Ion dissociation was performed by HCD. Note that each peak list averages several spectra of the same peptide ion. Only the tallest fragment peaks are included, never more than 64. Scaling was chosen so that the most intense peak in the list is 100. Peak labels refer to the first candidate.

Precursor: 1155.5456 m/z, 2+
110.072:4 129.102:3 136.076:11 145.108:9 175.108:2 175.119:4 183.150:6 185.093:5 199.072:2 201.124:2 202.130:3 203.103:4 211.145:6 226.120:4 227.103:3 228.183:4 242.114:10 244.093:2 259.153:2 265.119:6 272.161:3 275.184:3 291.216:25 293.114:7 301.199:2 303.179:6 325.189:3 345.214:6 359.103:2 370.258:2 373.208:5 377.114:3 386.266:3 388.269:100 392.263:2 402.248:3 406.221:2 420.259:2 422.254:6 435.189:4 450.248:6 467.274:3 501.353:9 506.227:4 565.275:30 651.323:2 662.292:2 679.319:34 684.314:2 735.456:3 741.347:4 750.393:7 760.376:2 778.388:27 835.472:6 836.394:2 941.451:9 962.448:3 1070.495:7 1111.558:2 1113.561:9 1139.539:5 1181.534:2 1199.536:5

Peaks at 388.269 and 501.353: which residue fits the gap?
They sit 113.084 apart, and that matches leucine or isoleucine (L/I) (residue mass 113.084).

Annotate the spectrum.
imm. Y = 136.076, whole tag = 145.108, internal-LP-CO = 183.150, b1 = 202.130, internal-LP = 211.145, internal-YE-CO = 265.119, a2 = 275.184, y1 = 291.216, internal-YE = 293.114, b2 = 303.179, internal-ESC(cam)-H2O = 359.103, y2-H2O = 370.258, internal-ESC(cam) = 377.114, y2 = 388.269, a3 = 422.254, b3 = 450.248, y3 = 501.353, internal-NVYE = 506.227, b4 = 565.275, a5 = 651.323, b5-NH3 = 662.292, b5 = 679.319, y5 = 735.456, a6 = 750.393, b6-H2O = 760.376, b6 = 778.388, b7 = 941.451, b8 = 1070.495, y8 = 1111.558, b9-H2O = 1181.534, b9 = 1199.536

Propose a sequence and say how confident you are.
* (itraq4)-GTFDNVYEESC(cam)ESFLPK(itraq4) (prob. 0.99)

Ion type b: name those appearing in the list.
b1, b2, b3, b4, b5, b6, b7, b8 and b9.

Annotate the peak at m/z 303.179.
m/z 303.179 = b2; the first 2 residues (GT), charge 1+.